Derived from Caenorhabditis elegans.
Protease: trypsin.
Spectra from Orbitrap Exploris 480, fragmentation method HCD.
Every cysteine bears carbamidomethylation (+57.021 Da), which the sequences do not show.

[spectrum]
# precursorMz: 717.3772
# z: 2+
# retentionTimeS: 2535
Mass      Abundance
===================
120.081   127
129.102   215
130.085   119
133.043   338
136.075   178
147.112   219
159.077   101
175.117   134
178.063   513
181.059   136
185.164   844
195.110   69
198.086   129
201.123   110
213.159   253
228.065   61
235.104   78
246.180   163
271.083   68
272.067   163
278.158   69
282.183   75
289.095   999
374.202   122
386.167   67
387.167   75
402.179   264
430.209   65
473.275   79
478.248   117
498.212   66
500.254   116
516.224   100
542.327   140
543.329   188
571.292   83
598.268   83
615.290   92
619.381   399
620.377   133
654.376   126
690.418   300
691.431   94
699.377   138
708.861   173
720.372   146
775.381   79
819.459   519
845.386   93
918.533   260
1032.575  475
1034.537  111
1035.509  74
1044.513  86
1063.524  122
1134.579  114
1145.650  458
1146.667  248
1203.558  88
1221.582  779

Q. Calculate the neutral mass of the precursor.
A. 1432.740 Da, the result of (m/z minus 1.00728) times 2.

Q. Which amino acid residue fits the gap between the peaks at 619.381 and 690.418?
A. Gap: 71.037 | Match: alanine (A) | Residue mass: 71.037

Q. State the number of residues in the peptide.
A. 12 residues.

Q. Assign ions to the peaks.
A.
b2	289.095
internal LV-CO	185.164
y7	819.459
y9	1032.575
y10	1145.650
y5	619.381
a1	133.043
y6	690.418
b3	402.179
y8	918.533
internal LV	213.159
y1	147.112
y1-H2O	129.102
imm(Y)	136.075
precursor-NH3^2	708.861
b2-NH3	272.067
y2	246.180
y1-NH3	130.085
b4	516.224
b5	615.290
b5-NH3	598.268
internal PYLV	473.275
b2-H2O	271.083
b4-H2O	498.212

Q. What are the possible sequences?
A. CQLNVEAPYLVK - secure

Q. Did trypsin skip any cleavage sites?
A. Missed cleavages: none.

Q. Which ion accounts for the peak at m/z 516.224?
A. The ion at m/z 516.224 is b4, corresponding to the first 4 residues (CQLN), charge 1+.

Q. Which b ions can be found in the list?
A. b2, b3, b4 and b5.

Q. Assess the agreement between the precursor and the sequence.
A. Expected m/z 717.3765; deviation +1.0 ppm.